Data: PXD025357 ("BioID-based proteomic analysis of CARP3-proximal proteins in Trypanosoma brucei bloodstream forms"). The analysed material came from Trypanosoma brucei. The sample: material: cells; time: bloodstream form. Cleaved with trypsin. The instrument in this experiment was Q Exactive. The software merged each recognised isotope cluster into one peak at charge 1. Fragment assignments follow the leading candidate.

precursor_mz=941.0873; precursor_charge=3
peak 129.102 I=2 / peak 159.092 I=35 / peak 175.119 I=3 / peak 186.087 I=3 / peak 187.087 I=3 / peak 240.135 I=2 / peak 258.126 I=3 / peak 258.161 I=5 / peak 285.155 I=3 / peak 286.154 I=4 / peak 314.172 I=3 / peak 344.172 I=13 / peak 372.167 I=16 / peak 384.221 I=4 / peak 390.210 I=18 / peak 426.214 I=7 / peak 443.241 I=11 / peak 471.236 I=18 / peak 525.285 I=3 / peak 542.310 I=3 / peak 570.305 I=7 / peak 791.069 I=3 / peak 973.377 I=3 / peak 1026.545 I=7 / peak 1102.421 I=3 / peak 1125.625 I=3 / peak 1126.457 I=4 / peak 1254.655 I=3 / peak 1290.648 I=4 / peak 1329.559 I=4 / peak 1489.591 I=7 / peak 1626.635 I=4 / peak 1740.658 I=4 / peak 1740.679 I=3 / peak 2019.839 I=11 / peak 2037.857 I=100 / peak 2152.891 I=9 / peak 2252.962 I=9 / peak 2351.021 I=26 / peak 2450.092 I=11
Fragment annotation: y1 (175.119); y4 (390.210); y9 (1102.421); y12 (1329.559); y13 (1489.591); y14 (1626.635); y15 (1740.679); y18 (2037.857); y19 (2152.891); y21 (2351.021); y22 (2450.092); b3 (186.087); b4 (372.167); b5 (471.236); b6 (570.305); y18-H2O (2019.839); a4 (344.172); a5 (443.241); a6 (542.310); internal AW (258.126); internal WV-CO (258.161); internal WV (286.154); internal VVD (314.172); Imm-W (159.092)
Putative peptide: GGAWVVVDPSINHC[+57.0215]GAVEMYC[+71.0371]DGSAR
Estimated probability: 70%
Also possible: something unlisted - 30%
Precursor neutral mass: 2820.240 Da